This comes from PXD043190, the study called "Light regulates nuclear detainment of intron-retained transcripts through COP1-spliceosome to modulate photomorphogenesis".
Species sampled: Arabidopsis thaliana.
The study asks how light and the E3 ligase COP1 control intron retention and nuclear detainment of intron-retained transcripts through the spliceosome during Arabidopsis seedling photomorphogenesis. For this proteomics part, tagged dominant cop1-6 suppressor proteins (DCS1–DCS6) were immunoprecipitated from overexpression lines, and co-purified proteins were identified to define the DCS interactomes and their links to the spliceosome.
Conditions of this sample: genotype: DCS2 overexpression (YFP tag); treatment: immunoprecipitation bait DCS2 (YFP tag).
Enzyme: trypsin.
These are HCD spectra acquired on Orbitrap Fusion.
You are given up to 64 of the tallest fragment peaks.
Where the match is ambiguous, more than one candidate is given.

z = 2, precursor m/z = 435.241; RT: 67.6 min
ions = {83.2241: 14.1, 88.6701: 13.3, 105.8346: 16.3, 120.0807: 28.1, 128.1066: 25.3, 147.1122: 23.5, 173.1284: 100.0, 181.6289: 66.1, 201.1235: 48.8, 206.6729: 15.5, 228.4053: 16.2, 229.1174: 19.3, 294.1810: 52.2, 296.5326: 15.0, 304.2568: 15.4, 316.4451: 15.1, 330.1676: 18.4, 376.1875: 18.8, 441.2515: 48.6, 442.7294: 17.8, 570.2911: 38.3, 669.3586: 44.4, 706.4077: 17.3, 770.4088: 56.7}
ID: VTVEFFK
Estimated confidence: 0.99
Mods: none; Calculated mass: 868.4695 Da; Explained intensity: 67%; Backbone bonds with an ion: 6 of 6; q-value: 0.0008
Fragment ions: 173.1284 a2, 770.4088 y6, 294.1810 y2, 201.1235 b2, 441.2515 y3, 669.3586 y5, 570.2911 y4, 120.0807 imm F, 147.1122 y1, 229.1174 int. VE, 376.1875 int. VEF, 330.1676 int. TVE